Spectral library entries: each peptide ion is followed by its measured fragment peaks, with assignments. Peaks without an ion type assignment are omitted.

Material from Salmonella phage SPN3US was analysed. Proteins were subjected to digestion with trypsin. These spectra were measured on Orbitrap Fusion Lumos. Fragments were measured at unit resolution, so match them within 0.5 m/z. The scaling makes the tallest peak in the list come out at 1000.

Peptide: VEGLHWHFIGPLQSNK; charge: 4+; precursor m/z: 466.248
<pre>
110.2 (Intensität 148) "imm. H"
120.2 (Intensität 355) "imm. F"
129.2 (Intensität 238) "y1-H2O+"
147.2 (Intensität 178) "y1+"
201.2 (Intensität 176) "a2+"
211.3 (Intensität 129) "b2-H2O+"
229.3 (Intensität 137) "b2+"
244.2 (Intensität 40) "y2-NH3+"
261.3 (Intensität 124) "y2+"
286.2 (Intensität 54) "b3+"
330.3 (Intensität 59) "y3-H2O+"
343.9 (Intensität 91) "y6++"
348.3 (Intensität 292) "y3+"
393.2 (Intensität 132) "b10+++"
430.4 (Intensität 325) "b7++"
458.3 (Intensität 174) "y4-H2O+"
459.3 (Intensität 334) "y4-NH3+"
460.3 (Intensität 44) "y4-NH3+ M+1"
476.3 (Intensität 226) "y4+"
503.9 (Intensität 388) "b8++"
560.4 (Intensität 85) "b9++"
571.0 (Intensität 39) "y10++"
589.0 (Intensität 1000) "b10++"
686.4 (Intensität 60) "y6+"
743.4 (Intensität 124) "y7+"
859.4 (Intensität 214) "b7+"
860.4 (Intensität 65) "b7+ M+1"
1006.6 (Intensität 50) "b8+"
</pre>
Chance of being right: 0.99

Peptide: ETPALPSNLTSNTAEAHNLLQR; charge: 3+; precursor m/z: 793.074
<pre>
110.1 (Intensität 384) "imm. H"
175.2 (Intensität 499) "y1+"
213.2 (Intensität 255) "b2-H2O+"
231.1 (Intensität 177) "b2+"
303.2 (Intensität 161) "y2+"
310.2 (Intensität 436) "b3-H2O+"
328.2 (Intensität 168) "b3+"
381.2 (Intensität 349) "b4-H2O+"
399.2 (Intensität 313) "b4+"
416.3 (Intensität 194) "y3+"
494.3 (Intensität 222) "b5-H2O+"
512.3 (Intensität 195) "b5+"
529.3 (Intensität 218) "y4+"
643.4 (Intensität 246) "y5+"
677.4 (Intensität 198) "y12++"
780.5 (Intensität 282) "y6+"
784.5 (Intensität 369) "y14++"
841.7 (Intensität 163) "y15++"
851.5 (Intensität 301) "y7+"
885.3 (Intensität 293) "y16++"
933.7 (Intensität 1000) "y17++"
980.6 (Intensität 220) "y8+"
981.5 (Intensität 169) "y8+ M+1"
1051.6 (Intensität 208) "y9+"
</pre>
Chance of being right: 0.99

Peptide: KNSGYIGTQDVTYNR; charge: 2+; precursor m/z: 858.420
<pre>
136.1 (Intensität 181) "imm. Y"
157.2 (Intensität 253) "y1-H2O+"
175.2 (Intensität 494) "y1+"
226.2 (Intensität 464) "b2-NH3+"
243.3 (Intensität 458) "b2+"
272.2 (Intensität 161) "y2-NH3+"
289.2 (Intensität 298) "y2+"
313.2 (Intensität 116) "b3-NH3+"
330.2 (Intensität 102) "b3+"
370.2 (Intensität 103) "b4-NH3+"
435.2 (Intensität 123) "y3-NH3+"
452.3 (Intensität 212) "y3+"
533.2 (Intensität 152) "b5-NH3+"
550.4 (Intensität 255) "b5+"
553.3 (Intensität 300) "y4+"
635.4 (Intensität 243) "a6+ or y5-NH3+"
645.3 (Intensität 124) "b6-H2O+"
646.4 (Intensität 166) "b6-NH3+"
652.4 (Intensität 668) "y5+"
663.5 (Intensität 282) "b6+"
702.4 (Intensität 155) "b7-H2O+"
767.4 (Intensität 313) "y6+"
768.4 (Intensität 123) "y6+ M+1"
850.3 (Intensität 1000) "p-NH3++"
895.5 (Intensität 176) "y7+"
996.6 (Intensität 141) "y8+"
1053.5 (Intensität 994) "y9+"
1166.6 (Intensität 345) "y10+"
</pre>
Chance of being right: 0.99

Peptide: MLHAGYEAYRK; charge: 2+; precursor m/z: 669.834
<pre>
110.1 (Intensität 500) "imm. H"
129.1 (Intensität 135) "y1-H2O+"
136.1 (Intensität 47) "imm. Y"
147.2 (Intensität 97) "y1+"
217.1 (Intensität 256) "a2+"
364.2 (Intensität 120) "b3-H2O+"
382.2 (Intensität 667) "b3+"
383.3 (Intensität 65) "b3+ M+1"
425.3 (Intensität 110) "a4+"
453.3 (Intensität 169) "b4+"
510.2 (Intensität 83) "b5+"
537.4 (Intensität 159) "y4+"
547.8 (Intensität 1000) "y9++"
666.5 (Intensität 92) "y5+"
673.4 (Intensität 53) "b6+"
829.5 (Intensität 250) "y6+"
886.4 (Intensität 648) "y7+"
887.4 (Intensität 83) "y7+ M+1"
957.4 (Intensität 792) "y8+"
958.4 (Intensität 120) "y8+ M+1"
1094.6 (Intensität 162) "y9+"
</pre>
Chance of being right: 0.99

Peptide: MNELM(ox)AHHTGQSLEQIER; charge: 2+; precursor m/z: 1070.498
<pre>
110.1 (Intensität 182) "imm. H"
175.2 (Intensität 918) "y1+"
246.1 (Intensität 357) "b2+"
304.2 (Intensität 190) "y2+"
358.2 (Intensität 219) "b3-NH3+"
375.1 (Intensität 685) "b3+"
417.3 (Intensität 189) "y3+"
460.3 (Intensität 115) "a4+"
470.3 (Intensität 121) "b4-H2O+"
488.2 (Intensität 196) "b4+"
545.3 (Intensität 380) "y4+"
546.3 (Intensität 134) "y4+ M+1"
649.3 (Intensität 352) "y11++"
674.4 (Intensität 264) "y5+"
706.4 (Intensität 194) "b6+"
753.4 (Intensität 168) "y13++"
815.4 (Intensität 351) "a7+"
826.9 (Intensität 391) "y14++"
843.3 (Intensität 204) "b7+"
874.3 (Intensität 389) "y7+"
980.4 (Intensität 179) "b8+"
1059.6 (Intensität 786) "y9+"
1060.6 (Intensität 130) "y9+ M+1"
1061.7 (Intensität 339) "p-H2O++"
1160.6 (Intensität 1000) "y10+"
1161.5 (Intensität 147) "y10+ M+1"
1297.7 (Intensität 522) "y11+"
1434.6 (Intensität 121) "y12+"
</pre>
Chance of being right: 0.99

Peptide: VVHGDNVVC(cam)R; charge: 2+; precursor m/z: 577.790
<pre>
110.2 (Intensität 212) "imm. H"
171.1 (Intensität 110) "a2+"
175.1 (Intensität 49) "y1+"
199.2 (Intensität 41) "b2+"
335.2 (Intensität 34) "y2+"
336.2 (Intensität 125) "b3+"
417.1 (Intensität 22) "y3-NH3+"
434.2 (Intensität 39) "y3+"
478.8 (Intensität 1000) "y8++"
528.4 (Intensität 127) "y9++"
533.3 (Intensität 47) "y4+"
534.2 (Intensität 14) "y4+ M+1"
568.9 (Intensität 93) "p-H2O++"
622.4 (Intensität 26) "b6+"
647.3 (Intensität 82) "y5+"
762.4 (Intensität 52) "y6+"
819.4 (Intensität 418) "y7+"
956.5 (Intensität 162) "y8+"
957.6 (Intensität 15) "y8+ M+1"
</pre>
Chance of being right: 0.99